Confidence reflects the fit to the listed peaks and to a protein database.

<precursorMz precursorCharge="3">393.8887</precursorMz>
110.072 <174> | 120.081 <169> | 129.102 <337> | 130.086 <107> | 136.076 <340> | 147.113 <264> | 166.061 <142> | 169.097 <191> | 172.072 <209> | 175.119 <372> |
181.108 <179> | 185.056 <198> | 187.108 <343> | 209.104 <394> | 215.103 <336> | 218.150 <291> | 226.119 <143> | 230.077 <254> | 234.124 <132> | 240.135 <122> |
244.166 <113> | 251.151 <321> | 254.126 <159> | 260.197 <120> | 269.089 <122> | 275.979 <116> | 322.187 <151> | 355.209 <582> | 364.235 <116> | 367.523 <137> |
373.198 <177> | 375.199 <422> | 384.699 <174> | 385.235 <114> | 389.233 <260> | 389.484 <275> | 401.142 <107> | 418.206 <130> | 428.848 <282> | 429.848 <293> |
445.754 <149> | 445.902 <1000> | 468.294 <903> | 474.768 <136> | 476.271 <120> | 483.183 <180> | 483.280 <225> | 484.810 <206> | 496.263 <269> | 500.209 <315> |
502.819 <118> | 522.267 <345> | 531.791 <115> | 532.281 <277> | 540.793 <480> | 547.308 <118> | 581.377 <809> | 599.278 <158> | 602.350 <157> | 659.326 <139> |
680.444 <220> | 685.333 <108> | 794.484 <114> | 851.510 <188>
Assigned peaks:
147.113: y1+ +K
218.150: y2+ +A
355.209: y3+ +H
468.294: y4+ +I
581.377: y5+ +I
680.444: y6+ +V
794.484: y7+ +N
851.510: y8+ +G
483.280: y9++ +N
540.793: y10++ +D
215.103: b2+ +VD
500.209: b5+ +NGN
599.278: b6+ +V
129.102: y1-H2O+
130.086: y1-NH3+
389.233: y7-NH3++
474.768: y9-NH3++
531.791: y10-H2O++
532.281: y10-NH3++
483.183: b5-NH3+
187.108: a2+
172.072: int(NG)
181.108: int(HA-CO)
209.104: int(HA)
230.077: int(DN)
251.151: int(IH)
322.187: int(IHA)
364.235: int(IIH)
401.142: int(DNGN)
110.072: H immonium
Potential peptides:
- VDNGNVIIHAK: very high
Error: +3.0 ppm; Intensity explained: 54%; Backbone bonds with an ion: 10 of 10; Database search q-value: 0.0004; Order not shown by the fragments: none

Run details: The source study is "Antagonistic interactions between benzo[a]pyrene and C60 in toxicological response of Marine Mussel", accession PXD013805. Sample origin: Mytilus galloprovincialis. Marine mussels were exposed for 3 days to benzo[a]pyrene, fullerene (nC60) or mixtures of benzo[a]pyrene with 1 mg/L nC60, against a DMSO vehicle control, to study the interaction of the two contaminants. Label-free shotgun proteomics of digestive gland tissue (3 pooled mussels per replicate) was used alongside DNA damage biomarkers and chemical uptake measurements. Digestive gland homogenised in RIPA buffer; 100 µg protein digested by FASP with trypsin, STAGE-tip cleanup; nano RSLC separation, positive ESI on Orbitrap Velos Pro, data-dependent top-10 CID, label-free. Conditions of this sample: material: digestive gland. Proteins were digested with trypsin. Instrument for these spectra: LTQ Orbitrap Velos.